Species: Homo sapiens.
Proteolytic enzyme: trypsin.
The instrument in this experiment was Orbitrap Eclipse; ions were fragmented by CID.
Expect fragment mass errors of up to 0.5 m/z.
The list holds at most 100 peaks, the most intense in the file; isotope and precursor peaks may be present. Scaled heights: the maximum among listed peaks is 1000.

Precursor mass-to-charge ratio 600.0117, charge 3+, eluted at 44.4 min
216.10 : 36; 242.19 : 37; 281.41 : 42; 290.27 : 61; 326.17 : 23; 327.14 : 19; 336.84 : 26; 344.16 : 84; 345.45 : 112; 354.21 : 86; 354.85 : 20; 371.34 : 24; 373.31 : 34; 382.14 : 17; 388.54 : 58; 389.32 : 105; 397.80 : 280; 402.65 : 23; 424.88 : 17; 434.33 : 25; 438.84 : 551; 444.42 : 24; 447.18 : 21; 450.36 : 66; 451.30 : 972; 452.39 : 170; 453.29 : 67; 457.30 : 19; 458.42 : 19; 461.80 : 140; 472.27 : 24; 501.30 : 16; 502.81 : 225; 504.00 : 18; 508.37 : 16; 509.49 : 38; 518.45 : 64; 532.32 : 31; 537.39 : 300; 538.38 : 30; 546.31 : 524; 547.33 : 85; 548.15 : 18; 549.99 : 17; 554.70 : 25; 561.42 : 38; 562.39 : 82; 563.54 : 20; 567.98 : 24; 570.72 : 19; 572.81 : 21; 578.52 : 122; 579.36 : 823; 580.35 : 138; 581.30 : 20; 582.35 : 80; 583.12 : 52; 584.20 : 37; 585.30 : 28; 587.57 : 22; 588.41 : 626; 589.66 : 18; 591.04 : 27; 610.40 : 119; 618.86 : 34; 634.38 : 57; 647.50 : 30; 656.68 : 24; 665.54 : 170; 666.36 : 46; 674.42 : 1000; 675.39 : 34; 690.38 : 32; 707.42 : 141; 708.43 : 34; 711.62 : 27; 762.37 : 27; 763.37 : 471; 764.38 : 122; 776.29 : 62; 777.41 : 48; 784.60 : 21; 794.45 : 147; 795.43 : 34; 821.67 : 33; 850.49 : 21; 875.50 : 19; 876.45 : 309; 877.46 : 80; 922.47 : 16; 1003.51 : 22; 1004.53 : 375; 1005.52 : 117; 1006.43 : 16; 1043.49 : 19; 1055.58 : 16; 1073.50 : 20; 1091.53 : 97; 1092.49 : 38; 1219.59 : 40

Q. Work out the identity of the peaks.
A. 451.30 y1 | 579.36 y2 | 707.42 y3 | 354.21 y3^2 | 794.45 y4 | 397.80 y4^2 | 922.47 y5 | 461.80 y5^2 | 518.45 y6^2 | 634.38 b3 | 763.37 b4 | 876.45 b5 | 438.84 b5^2 | 1004.53 b6 | 502.81 b6^2 | 1091.53 b7 | 546.31 b7^2 | 1219.59 b8 | 610.40 b8^2 | 674.42 b9^2 | 562.39 y2-17 | 690.38 y3-17 | 537.39 b7-18^2 | 665.54 b9-18^2 | 452.39 y1+i | 563.54 y2-17+i | 580.35 y2+i | 708.43 y3+i | 764.38 b4+i | 795.43 y4+i | 877.46 b5+i | 1005.52 b6+i | 1092.49 b7+i

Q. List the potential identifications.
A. [TMTpro]-EISELQSQQK[TMTpro]
Estimated probability: 99%

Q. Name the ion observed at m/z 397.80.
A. Peak m/z 397.80 -> y4^2: the last 4 residues (SQQK), charge 2+.

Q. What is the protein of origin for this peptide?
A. Serine/threonine-protein kinase WNK2 (WNK2, Q9Y3S1), residues 1944 to 1953.

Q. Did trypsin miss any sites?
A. No missed cleavages.